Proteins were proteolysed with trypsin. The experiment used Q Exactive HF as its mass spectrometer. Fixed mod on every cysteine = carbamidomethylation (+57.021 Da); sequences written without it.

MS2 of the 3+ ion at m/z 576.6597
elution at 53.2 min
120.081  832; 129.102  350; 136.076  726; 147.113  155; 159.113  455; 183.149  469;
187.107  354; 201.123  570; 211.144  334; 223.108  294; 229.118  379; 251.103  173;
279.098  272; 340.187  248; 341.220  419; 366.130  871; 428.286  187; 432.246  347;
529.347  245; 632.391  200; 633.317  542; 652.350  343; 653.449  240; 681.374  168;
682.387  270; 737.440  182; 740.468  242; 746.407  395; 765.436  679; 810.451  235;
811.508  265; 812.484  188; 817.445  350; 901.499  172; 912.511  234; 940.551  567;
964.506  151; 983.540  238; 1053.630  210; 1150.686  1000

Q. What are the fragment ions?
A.
y1-H2O 129.102
imm Y 136.076
y1 147.113
a2 159.113
b2 187.107
y2-NH3 201.123
int. PIE 340.187
int. SYD 366.130
y4 428.286
y12++ 632.391
y7 740.468
y8 811.508
y9 940.551
y10 1053.630
y11 1150.686

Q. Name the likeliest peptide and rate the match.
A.
  VSYDIPIEASPKPIAK: 99%

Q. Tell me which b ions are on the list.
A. b2.

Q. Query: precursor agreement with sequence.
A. Referenced to the computed m/z of 576.6575, the error is +3.9 ppm.

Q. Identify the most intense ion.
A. At m/z 1150.686 the ion is y11, which denotes the last 11 residues (PIEASPKPIAK), charge 1+.

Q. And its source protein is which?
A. non-specific serine/threonine protein kinase (A0A7M7T6N7), residues 6043 to 6058; it is shared, with other genes numbering 9.